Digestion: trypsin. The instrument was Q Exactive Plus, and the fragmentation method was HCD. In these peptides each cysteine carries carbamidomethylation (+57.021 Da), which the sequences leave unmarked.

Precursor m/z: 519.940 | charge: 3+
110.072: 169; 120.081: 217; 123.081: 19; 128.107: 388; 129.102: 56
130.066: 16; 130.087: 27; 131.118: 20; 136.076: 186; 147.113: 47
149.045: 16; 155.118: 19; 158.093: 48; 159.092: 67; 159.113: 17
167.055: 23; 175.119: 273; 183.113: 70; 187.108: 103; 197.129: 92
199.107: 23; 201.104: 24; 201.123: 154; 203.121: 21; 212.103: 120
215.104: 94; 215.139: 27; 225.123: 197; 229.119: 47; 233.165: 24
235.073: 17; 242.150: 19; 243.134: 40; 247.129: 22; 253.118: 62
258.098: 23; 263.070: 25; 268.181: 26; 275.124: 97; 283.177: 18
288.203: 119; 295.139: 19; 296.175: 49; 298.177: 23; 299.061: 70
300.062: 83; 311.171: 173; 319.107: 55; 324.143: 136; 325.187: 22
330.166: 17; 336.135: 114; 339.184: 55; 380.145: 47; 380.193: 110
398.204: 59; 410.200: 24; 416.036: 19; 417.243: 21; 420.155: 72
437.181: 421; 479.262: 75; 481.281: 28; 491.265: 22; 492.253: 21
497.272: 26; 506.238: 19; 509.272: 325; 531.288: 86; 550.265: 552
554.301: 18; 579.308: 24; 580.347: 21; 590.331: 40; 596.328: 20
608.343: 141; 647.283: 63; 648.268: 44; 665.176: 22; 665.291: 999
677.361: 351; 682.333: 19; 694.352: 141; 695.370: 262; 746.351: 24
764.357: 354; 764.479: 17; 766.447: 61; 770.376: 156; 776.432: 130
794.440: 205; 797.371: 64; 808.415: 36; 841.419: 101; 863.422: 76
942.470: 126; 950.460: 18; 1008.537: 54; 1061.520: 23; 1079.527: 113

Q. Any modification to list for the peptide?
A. Yes, it bears citrullination on R14.

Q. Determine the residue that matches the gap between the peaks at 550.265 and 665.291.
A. Taking the difference yields 115.026, in agreement with aspartate (D), residue mass 115.027.

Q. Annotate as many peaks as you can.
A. y(5) 665.291; y(4) 550.265; y(3) 437.181; y(6) 764.357; b(7)-H2O 677.361; b(5) 509.272; b(7) 695.370; b(8) 794.440; int. PNV 311.171; int. DL-CO 201.123; b(6) 608.343; y(5)-H2O(2+) 324.143; b(8)-H2O 776.432; int. PN 212.103; y(2) 336.135; int. VS 187.108; int. VD 215.104; b(2) 197.129; y(7) 863.422; y(3)-NH3 420.155; y(5)-H2O 647.283; a(8) 766.447; int. PNVS 398.204; y(2)-NH3 319.107; b(10) 1008.537; y(1)-H2O 158.093; int. DL 229.119; y(5)-NH3 648.268; b(6)-H2O 590.331; int. LT 215.139; int. PNVSV 497.272; int. PTPN 410.200; y(6)-H2O 746.351; int. PT 199.107; b(3) 298.177; b(5)-H2O 491.265; a(6) 580.347; y(8) 950.460; int. DLT 330.166; int. VS-CO 159.113

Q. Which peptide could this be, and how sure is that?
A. {"VPTPNVSVVDLTCR[Deamidated]": "strong"}

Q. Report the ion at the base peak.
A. That's y(5) at m/z 665.291, in other words the last 5 residues (DLTCR), charge 1+.

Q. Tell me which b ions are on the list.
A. b2, b3, b5, b6, b7, b8 and b10.

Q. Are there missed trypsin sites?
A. None present.

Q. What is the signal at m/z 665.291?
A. m/z 665.291 is labelled y(5), which refers to the last 5 residues (DLTCR), charge 1+.